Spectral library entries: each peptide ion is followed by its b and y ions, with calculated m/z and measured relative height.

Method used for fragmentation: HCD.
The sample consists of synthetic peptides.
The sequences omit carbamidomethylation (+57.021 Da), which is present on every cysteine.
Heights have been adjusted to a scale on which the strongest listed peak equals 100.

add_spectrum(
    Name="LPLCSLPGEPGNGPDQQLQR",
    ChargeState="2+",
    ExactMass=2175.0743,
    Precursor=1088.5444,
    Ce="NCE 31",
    ms2=[(175.1190, 8, "y1"), (211.1441, 18, "b2"), (303.1775, 5, "y2"), (324.2282, 8, "b3"), (416.2616, 4, "y3"), (484.2588, 11, "b4"), (544.3202, 6, "y4"), (571.2908, 27, "b5"), (605.3022, 8, "y11(2+)"), (672.3787, 27, "y5"), (684.3749, 18, "b6"), (746.8606, 14, "y14(2+)"), (803.4026, 3, "y15(2+)"), (884.4584, 5, "y7"), (941.4799, 12, "y8"), (967.4918, 8, "b9"), (1032.0023, 2, "y19(2+)"), (1055.5228, 3, "y9"), (1112.5443, 3, "y10"), (1209.5970, 72, "y11"), (1338.6396, 3, "y12"), (1395.6611, 7, "y13"), (1492.7139, 100, "y14"), (1605.7980, 4, "y15"), (1692.8300, 6, "y16"), (1852.8606, 2, "y17"), (1965.9447, 2, "y18")]
)

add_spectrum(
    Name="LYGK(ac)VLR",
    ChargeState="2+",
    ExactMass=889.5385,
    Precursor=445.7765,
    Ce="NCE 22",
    ms2=[(175.1190, 4, "y1"), (277.1547, 23, "b2"), (288.2030, 3, "y2"), (307.7029, 3, "y5(2+)"), (334.1761, 2, "b3"), (387.2714, 7, "y3"), (389.2345, 18, "y6(2+)"), (504.2816, 3, "b4"), (557.3770, 3, "y4"), (603.3501, 1, "b5"), (614.3984, 100, "y5"), (716.4341, 1, "b6"), (777.4617, 23, "y6")]
)

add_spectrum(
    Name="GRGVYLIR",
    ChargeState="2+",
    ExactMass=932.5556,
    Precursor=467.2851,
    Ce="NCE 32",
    ms2=[(175.1190, 100, "y1"), (214.1299, 14, "b2"), (288.2030, 7, "y2"), (323.6872, 4, "b6(2+)"), (370.2197, 3, "b4"), (401.2871, 14, "y3"), (438.7743, 3, "y7(2+)"), (533.2831, 26, "b5"), (564.3504, 41, "y4"), (646.3671, 72, "b6"), (663.4188, 9, "y5"), (720.4403, 89, "y6"), (759.4512, 23, "b7")]
)

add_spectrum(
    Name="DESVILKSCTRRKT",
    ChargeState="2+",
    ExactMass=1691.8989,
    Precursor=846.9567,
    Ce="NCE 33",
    ms2=[(245.0768, 6, "b2"), (332.1089, 13, "b3"), (404.2616, 5, "y3"), (431.1772, 14, "b4"), (518.7877, 3, "y8(2+)"), (544.2613, 7, "b5"), (575.3297, 4, "y9(2+)"), (631.8717, 4, "y10(2+)"), (657.3454, 1, "b6"), (681.4059, 2, "y11(2+)"), (723.3801, 11, "b12(2+)"), (724.9219, 20, "y12(2+)"), (787.4276, 100, "b13(2+)"), (789.4432, 70, "y13(2+)"), (821.4410, 2, "y6"), (908.4731, 4, "y7"), (1036.5680, 3, "y8"), (1149.6521, 2, "y9"), (1262.7362, 1, "y10"), (1289.6519, 1, "b11")]
)

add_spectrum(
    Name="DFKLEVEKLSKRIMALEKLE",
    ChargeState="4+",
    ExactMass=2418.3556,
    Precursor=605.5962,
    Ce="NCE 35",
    ms2=[(148.0604, 77, "y1"), (261.1445, 60, "y2"), (263.1026, 17, "b2"), (389.2395, 15, "y3"), (391.1976, 6, "b3"), (477.6182, 19, "y12(3+)"), (491.9523, 2, "b12(3+)"), (504.2816, 13, "b4"), (518.2820, 8, "y4"), (520.3165, 32, "y13(3+)"), (551.8108, 9, "b9(2+)"), (563.3307, 9, "y14(3+)"), (573.3271, 11, "b14(3+)"), (595.3268, 4, "b10(2+)"), (596.3535, 25, "y15(3+)"), (597.0062, 13, "b15(3+)"), (615.8655, 8, "y10(2+)"), (631.3661, 4, "y5"), (634.7009, 11, "b16(3+)"), (639.3677, 32, "y16(3+)"), (659.3743, 53, "b11(2+)"), (677.0624, 100, "y17(3+)"), (702.4033, 4, "y6"), (715.9236, 47, "y12(2+)"), (719.7607, 81, "y18(3+)"), (732.3926, 11, "b6"), (758.1081, 8, "b19(3+)"), (768.7835, 4, "y19(3+)"), (779.9711, 15, "y13(2+)"), (844.4924, 8, "y14(2+)"), (861.4352, 9, "b7"), (894.0266, 8, "y15(2+)"), (951.5477, 6, "b16(2+)"), (958.5479, 8, "y16(2+)"), (1016.0690, 17, "b17(2+)"), (1080.1165, 2, "b18(2+)")]
)

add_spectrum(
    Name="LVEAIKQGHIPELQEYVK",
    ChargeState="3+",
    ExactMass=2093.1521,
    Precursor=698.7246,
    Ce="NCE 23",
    ms2=[(147.1128, 6, "y1"), (213.1598, 33, "b2"), (246.1812, 1, "y2"), (342.2024, 9, "b3"), (409.2445, 1, "y3"), (413.2395, 7, "b4"), (488.7823, 72, "b9(2+)"), (503.2662, 61, "y8(2+)"), (526.3235, 3, "b5"), (545.3244, 90, "b10(2+)"), (559.8082, 9, "y9(2+)"), (628.3377, 20, "y10(2+)"), (656.8484, 1, "y11(2+)"), (666.3457, 4, "y5"), (720.8777, 4, "y12(2+)"), (779.4298, 4, "y6"), (784.9252, 14, "y13(2+)"), (839.4985, 3, "b8"), (841.4672, 9, "y14(2+)"), (843.4647, 4, "b15(2+)"), (876.9858, 14, "y15(2+)"), (908.4724, 4, "y7"), (924.9963, 3, "b16(2+)"), (941.5071, 46, "y16(2+)"), (974.5306, 3, "b17(2+)"), (976.5574, 13, "b9"), (991.0413, 4, "y17(2+)"), (1005.5251, 100, "y8"), (1089.6415, 17, "b10"), (1118.6093, 4, "y9")]
)

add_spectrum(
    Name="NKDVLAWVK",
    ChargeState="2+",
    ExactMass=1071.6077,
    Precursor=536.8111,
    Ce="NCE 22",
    ms2=[(147.1128, 18, "y1"), (243.1452, 24, "b2"), (246.1812, 8, "y2"), (358.1721, 16, "b3"), (414.2242, 3, "b7(2+)"), (432.2605, 7, "y3"), (457.2405, 9, "b4"), (463.7584, 1, "b8(2+)"), (479.7896, 24, "y8(2+)"), (503.2976, 13, "y4"), (570.3246, 6, "b5"), (616.3817, 18, "y5"), (641.3617, 7, "b6"), (715.4501, 23, "y6"), (827.4410, 11, "b7"), (830.4771, 100, "y7"), (926.5094, 15, "b8"), (958.5720, 1, "y8")]
)

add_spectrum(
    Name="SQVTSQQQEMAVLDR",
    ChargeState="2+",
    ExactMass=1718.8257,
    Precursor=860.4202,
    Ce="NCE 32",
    ms2=[(175.1190, 21, "y1"), (216.0979, 100, "b2"), (290.1459, 8, "y2"), (315.1663, 19, "b3"), (403.2299, 22, "y3"), (416.2140, 7, "b4"), (417.2129, 1, "y7(2+)"), (502.2984, 10, "y4"), (573.3355, 11, "y5"), (631.3046, 1, "b6"), (704.3760, 15, "y6"), (833.4186, 11, "y7"), (961.4772, 16, "y8"), (1089.5358, 16, "y9"), (1217.5942, 10, "y10"), (1304.6263, 20, "y11"), (1405.6740, 23, "y12"), (1504.7424, 7, "y13")]
)

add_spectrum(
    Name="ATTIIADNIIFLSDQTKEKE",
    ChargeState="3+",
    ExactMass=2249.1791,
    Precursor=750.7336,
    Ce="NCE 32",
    ms2=[(148.0604, 3, "y1"), (173.0921, 27, "b2"), (203.1026, 6, "y3(2+)"), (274.1397, 21, "b3"), (276.1554, 27, "y2"), (387.2238, 25, "b4"), (405.1980, 14, "y3"), (482.7327, 2, "y8(2+)"), (533.2930, 21, "y4"), (539.2748, 4, "y9(2+)"), (612.8090, 8, "y10(2+)"), (634.3406, 18, "y5"), (669.3510, 10, "y11(2+)"), (725.8930, 3, "y12(2+)"), (762.3992, 19, "y6"), (782.9145, 9, "y13(2+)"), (840.4280, 17, "y14(2+)"), (875.9465, 35, "y15(2+)"), (913.4989, 2, "b9"), (932.4885, 53, "y16(2+)"), (964.4582, 73, "y8"), (989.0306, 12, "y17(2+)"), (1039.5544, 6, "y18(2+)"), (1077.5422, 64, "y9"), (1224.6107, 100, "y10"), (1337.6947, 67, "y11"), (1450.7788, 7, "y12"), (1564.8217, 2, "y13"), (1679.8486, 3, "y14"), (1750.8857, 5, "y15")]
)